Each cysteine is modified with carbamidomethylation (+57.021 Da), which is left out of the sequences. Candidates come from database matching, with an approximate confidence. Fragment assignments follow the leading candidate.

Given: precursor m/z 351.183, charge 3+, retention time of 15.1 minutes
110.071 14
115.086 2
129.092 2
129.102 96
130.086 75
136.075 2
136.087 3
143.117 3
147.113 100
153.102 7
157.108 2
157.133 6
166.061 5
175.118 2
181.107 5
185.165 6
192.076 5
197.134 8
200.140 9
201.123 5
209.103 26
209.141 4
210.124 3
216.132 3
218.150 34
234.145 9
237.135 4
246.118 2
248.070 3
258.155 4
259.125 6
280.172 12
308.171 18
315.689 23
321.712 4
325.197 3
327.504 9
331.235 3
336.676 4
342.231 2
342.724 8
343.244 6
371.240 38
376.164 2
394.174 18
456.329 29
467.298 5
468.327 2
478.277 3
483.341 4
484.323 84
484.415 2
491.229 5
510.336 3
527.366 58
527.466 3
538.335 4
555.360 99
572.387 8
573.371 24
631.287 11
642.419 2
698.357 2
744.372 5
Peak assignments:
- imm H, 110.07
- y1-H2O+, 129.10
- y1-NH3+, 130.09
- y1+, 147.11
- a2+, 181.11
- b2+, 209.10
- y2-H2O+, 216.13
- y2+, 234.15
- y4++, 246.12
- b3+, 308.17
- y9+++, 327.50
- y3-H2O+, 376.16
- y3+, 394.17
- b5+, 478.28
- y4+, 491.23
- y6+, 631.29
- y7+, 744.37
Candidate sequences: {"AHVIGT[-18.0106]PCSK": "90%"}
Modifications: dehydration on T6
Calculated monoisotopic mass: 1050.5280 Da
Matched intensity: 42%
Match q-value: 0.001
Organism: Mus musculus
Precursor neutral mass: 1050.527 Da
Residues the ladder does not order: none

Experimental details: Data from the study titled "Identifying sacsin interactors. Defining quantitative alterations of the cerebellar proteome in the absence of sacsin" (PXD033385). Species in the dataset: Homo sapiens and Mus musculus. Conditions of this sample: strain: C57BL/6; material: cerebellum; genotype: Sacs knockout; extract: whole tissue lysate (8 M urea); method: Orbitrap Exploris 480. Proteins were cut into peptides with trypsin. Fragmented by HCD.